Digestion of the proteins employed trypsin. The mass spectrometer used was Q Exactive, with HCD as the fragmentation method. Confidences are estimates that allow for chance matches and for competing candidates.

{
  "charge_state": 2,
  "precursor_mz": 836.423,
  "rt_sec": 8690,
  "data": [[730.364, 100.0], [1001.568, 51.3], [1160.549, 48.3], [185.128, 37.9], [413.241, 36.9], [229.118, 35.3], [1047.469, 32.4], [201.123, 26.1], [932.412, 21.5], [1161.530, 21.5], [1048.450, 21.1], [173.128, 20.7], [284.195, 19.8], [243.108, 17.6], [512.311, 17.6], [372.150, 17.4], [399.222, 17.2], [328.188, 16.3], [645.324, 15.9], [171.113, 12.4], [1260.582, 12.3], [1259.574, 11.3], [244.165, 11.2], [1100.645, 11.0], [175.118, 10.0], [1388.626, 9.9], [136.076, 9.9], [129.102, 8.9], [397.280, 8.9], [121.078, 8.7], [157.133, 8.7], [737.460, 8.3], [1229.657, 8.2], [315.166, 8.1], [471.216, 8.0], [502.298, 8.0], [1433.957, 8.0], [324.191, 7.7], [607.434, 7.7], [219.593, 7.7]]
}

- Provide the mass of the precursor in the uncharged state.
  Multiplying (m/z − 1.00728) by 2 gives a neutral mass of 1670.831 Da.

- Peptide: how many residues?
  A total of 15 residues.

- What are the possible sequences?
  #1 LAVEVLDSDPGQSWR | confident, 99%

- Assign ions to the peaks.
  730.364,y6
1160.549,y10
185.128,b2
413.241,b4
229.118,internal VE
1047.469,y9
201.123,internal VE-CO
932.412,y8
284.195,b3
512.311,b5
399.222,internal AVEV
328.188,internal VEV
171.113,internal AV
175.118,y1
1388.626,y12
157.133,a2